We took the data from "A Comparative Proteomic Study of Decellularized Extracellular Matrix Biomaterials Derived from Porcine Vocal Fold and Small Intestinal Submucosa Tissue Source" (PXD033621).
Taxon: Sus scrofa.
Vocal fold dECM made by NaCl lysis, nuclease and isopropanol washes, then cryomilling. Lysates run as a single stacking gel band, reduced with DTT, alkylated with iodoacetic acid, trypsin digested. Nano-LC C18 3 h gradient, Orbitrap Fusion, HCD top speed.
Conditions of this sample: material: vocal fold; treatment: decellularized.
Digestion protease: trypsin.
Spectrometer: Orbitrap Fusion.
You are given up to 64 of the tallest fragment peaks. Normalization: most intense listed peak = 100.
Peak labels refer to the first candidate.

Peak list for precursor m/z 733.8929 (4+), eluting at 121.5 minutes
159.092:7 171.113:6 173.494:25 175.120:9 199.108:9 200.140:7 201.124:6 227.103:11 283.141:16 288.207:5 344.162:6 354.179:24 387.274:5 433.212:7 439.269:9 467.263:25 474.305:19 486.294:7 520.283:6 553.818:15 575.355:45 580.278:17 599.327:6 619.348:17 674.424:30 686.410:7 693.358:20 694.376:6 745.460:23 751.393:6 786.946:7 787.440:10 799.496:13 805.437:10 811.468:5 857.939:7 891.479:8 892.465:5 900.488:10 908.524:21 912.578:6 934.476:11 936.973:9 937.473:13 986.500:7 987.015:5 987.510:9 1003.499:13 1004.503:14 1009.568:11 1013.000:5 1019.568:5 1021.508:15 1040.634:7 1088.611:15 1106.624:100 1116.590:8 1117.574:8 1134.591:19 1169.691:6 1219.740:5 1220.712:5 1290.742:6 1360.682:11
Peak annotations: y1 +R 175.120; y2 +L 288.207; y3 +V 387.274; y4 +S 474.305; y5 +T 575.355; y6 +V 674.424; y7 +A 745.460; y8 +Y 908.524; y9 +T 1009.568; y10 +P 1106.624; y10++ 553.818; y12 +AI 1290.742; y15++ +PGQ 786.946; b4 520.283; b5 +V 619.348; b6 +W 805.437; b7 +E 934.476; b8 +S 1021.508; b9 +L 1134.591; b11 +PE 1360.682; y10-H2O 1088.611; y17-NH3++ 891.479; b2-NH3 227.103; b8-H2O 1003.499; b9-H2O 1116.590; b9-NH3 1117.574; b18-NH3++ 1004.503; internal AV 171.113; internal PT 199.108; internal SL 201.124; internal PGQ 283.141; internal PGQA 354.179; internal PTYA 433.212; internal PGQAI 467.263; internal PEPGQA 580.278; imm(W) 159.092; y15++ isotope 787.440
Proposed peptide: DKYLVWESLPEPGQAIPTYAVTSVLR
Assignment confidence: 0.99
Modified residues: none
Monoisotopic mass: 2931.5382 Da
Precursor mass error: +1.5 ppm
Bond coverage: 18 of 25
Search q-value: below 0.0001
Precursor neutral mass: 2931.542 Da